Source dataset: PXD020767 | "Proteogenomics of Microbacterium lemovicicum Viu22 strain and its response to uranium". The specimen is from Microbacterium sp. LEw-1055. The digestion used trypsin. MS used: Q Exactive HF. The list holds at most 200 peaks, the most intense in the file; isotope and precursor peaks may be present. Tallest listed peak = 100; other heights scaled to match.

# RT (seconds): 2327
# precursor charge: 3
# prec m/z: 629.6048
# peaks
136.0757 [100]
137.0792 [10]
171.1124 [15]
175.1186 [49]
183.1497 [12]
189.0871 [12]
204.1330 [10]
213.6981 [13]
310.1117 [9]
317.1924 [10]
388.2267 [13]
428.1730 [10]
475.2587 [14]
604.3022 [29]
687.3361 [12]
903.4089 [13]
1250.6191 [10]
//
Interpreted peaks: imm(Y) 136.0757, y1 175.1186, y6 604.3022, y5 475.2587, y9-CH4SO 903.4089, y4 388.2267, y7-CH4SO 687.3361, imm(Y) 13C 137.0792, y3 317.1924, int. GHD 310.1117
Proposed sequence: AGHDFGATYSEM(ox)ESAAAR [probable, 90%]
Mods: oxidation on M12; Chemical formula: C78H115N23O30S; Precursor mass error: +1.3 ppm; Share of listed intensity explained: 76%; Bonds covered: 5 of 17; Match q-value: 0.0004; Order not fixed by the main ion series: A1-M12